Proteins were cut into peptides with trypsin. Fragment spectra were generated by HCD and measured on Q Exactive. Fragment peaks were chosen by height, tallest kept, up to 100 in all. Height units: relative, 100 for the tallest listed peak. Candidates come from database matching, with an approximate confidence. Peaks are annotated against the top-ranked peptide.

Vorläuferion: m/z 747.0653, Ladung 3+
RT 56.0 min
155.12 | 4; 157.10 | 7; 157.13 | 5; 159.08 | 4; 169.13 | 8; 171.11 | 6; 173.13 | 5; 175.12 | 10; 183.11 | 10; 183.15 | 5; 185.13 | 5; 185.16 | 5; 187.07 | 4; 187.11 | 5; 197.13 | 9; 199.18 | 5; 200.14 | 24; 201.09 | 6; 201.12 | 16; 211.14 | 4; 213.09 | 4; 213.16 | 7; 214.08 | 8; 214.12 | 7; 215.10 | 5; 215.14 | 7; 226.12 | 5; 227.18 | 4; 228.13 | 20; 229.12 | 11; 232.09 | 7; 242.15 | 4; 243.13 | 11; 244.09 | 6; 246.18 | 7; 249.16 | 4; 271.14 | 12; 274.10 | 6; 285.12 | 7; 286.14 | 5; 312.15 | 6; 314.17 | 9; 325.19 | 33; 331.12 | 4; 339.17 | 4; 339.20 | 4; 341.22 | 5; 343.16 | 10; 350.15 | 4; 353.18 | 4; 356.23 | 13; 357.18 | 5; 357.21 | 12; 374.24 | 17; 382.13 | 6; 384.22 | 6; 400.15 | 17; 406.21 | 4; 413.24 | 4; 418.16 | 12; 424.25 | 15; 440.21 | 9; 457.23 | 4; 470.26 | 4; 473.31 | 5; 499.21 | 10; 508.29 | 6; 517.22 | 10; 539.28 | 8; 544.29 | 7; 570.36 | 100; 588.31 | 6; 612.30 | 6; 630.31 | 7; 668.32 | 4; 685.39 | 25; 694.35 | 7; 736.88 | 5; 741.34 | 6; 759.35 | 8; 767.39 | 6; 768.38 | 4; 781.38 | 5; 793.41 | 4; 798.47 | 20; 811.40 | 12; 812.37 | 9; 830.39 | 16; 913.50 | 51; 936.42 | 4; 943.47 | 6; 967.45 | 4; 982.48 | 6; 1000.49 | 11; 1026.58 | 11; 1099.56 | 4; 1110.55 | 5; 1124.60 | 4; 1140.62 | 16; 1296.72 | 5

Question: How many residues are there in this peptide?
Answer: A total of 22 residues.

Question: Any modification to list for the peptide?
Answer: No modification to report.

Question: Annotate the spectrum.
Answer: 246.18 (y2 +VK) | 374.24 (y3 +Q) | 473.31 (y4 +V) | 570.36 (y5 +P) | 685.39 (y6 +D) | 798.47 (y7 +L) | 913.50 (y8 +D) | 1026.58 (y9 +I) | 1140.62 (y10 +N) | 1296.72 (y12 +GV) | 232.09 (b3 +SGS) | 418.16 (b5 +AD) | 517.22 (b6 +V) | 630.31 (b7 +L) | 759.35 (b8 +E) | 830.39 (b9 +A) | 943.47 (b10 +L) | 1000.49 (b11 +G) | 1099.56 (b12 +V) | 356.23 (y3-H2O) | 357.21 (y3-NH3) | 214.08 (b3-H2O) | 285.12 (b4-H2O) | 400.15 (b5-H2O) | 499.21 (b6-H2O) | 612.30 (b7-H2O) | 741.34 (b8-H2O) | 812.37 (b9-H2O) | 982.48 (b11-H2O) | 157.10 (int GV) | 157.13 (int AL-CO) | 159.08 (int SA) | 169.13 (int PV-CO) | 171.11 (int LG) | 185.13 (int AL) | 185.16 (int VL-CO) | 187.07 (int AD) | 187.11 (int DV-CO) | 197.13 (int PV) | 200.14 (int NI-CO) | 201.09 (int EA) | 201.12 (int ID-CO) | 213.09 (int DP) | 213.16 (int VL) | 214.12 (int VN) | 215.10 (int DV) | 215.14 (int LE-CO) | 228.13 (int NI) | 229.12 (int ID) | 242.15 (int ALG) | 243.13 (int LE) | 271.14 (int GVN) | 274.10 (int SAD) | 286.14 (int ADV) | 312.15 (int DPV) | 314.17 (int LEA) | 325.19 (int PVQ) | 331.12 (int GSAD) | 341.22 (int ALGV) | 343.16 (int NID) | 384.22 (int LGVN) | 413.24 (int VLEA) | 424.25 (int PVQV) | 440.21 (int DPVQ) | 457.23 (int DVLE)

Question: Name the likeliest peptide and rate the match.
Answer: SGSADVLEALGVNIDLDPVQVK
Estimated probability: 0.99

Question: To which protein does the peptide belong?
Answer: Anthranilate phosphoribosyltransferase (trpD, A3DDS8, Acetivibrio thermocellus), residues 118 to 139.